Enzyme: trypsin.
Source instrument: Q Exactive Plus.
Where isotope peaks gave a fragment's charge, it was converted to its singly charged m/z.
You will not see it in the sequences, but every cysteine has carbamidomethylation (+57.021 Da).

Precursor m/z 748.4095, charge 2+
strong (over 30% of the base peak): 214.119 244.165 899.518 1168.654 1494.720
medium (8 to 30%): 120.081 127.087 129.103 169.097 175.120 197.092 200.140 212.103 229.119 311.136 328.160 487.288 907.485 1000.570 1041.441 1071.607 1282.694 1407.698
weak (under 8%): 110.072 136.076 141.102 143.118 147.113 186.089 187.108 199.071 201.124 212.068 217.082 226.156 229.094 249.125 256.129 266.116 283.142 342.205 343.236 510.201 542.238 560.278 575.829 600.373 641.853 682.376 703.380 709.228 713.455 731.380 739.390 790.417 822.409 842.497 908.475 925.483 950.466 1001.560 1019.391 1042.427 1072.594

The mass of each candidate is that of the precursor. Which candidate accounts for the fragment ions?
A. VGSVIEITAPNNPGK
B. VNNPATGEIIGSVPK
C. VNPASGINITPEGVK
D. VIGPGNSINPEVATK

Select B (VNNPATGEIIGSVPK). Matches (b and y ions) = 1 for A, 15 for B, 4 for C and 1 for D.

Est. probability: 0.99
Labelled peaks: 129.103: y1-H2O | 141.102: int. PA-CO | 147.113: y1 | 169.097: int. PA | 187.108: int. SV | 197.092: b2-NH3 | 212.103: int. NP | 214.119: b2 | 226.156: y2-H2O | 229.094: int. NN | 244.165: y2 | 283.142: int. NPA | 311.136: b3-NH3 | 328.160: b3 | 343.236: y3 | 487.288: y5 | 575.829: y12-H2O 2+ | 600.373: y6 | 641.853: y13 2+ | 713.455: y7 | 842.497: y8 | 899.518: y9 | 1000.570: y10 | 1071.607: y11 | 1168.654: y12 | 1282.694: y13